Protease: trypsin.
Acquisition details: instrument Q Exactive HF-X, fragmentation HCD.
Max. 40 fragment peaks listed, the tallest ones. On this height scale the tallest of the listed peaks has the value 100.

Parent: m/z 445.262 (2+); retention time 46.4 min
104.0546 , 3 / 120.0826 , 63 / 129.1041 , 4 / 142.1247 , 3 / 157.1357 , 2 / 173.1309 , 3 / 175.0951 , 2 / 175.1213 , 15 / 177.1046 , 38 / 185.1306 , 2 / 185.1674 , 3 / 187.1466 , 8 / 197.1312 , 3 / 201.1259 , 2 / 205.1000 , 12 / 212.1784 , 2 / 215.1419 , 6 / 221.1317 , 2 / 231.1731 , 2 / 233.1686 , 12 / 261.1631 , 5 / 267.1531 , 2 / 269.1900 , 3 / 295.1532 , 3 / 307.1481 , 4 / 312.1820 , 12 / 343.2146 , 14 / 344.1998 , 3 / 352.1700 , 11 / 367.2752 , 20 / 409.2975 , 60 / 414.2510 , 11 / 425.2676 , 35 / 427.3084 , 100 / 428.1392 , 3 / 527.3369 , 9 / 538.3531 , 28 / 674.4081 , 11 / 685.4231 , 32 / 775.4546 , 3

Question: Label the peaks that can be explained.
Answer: imm. F at 120.0826, y1 at 175.1213, a2 at 177.1046, b2 at 205.1000, internal FI-CO at 233.1686, internal FI at 261.1631, y2-NH3 at 295.1532, y2 at 312.1820, y5++ at 343.2146, b3 at 352.1700, y3 at 425.2676, y4 at 538.3531, y5 at 685.4231

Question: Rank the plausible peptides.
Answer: {"GFFILHR": "99%"}
Probably mixed in: LTFLAPAR/2 at m/z 444.77, with b2 at 215.1419, y4 at 414.2510, y5 at 527.3369, y6 at 674.4081, y7 at 775.4546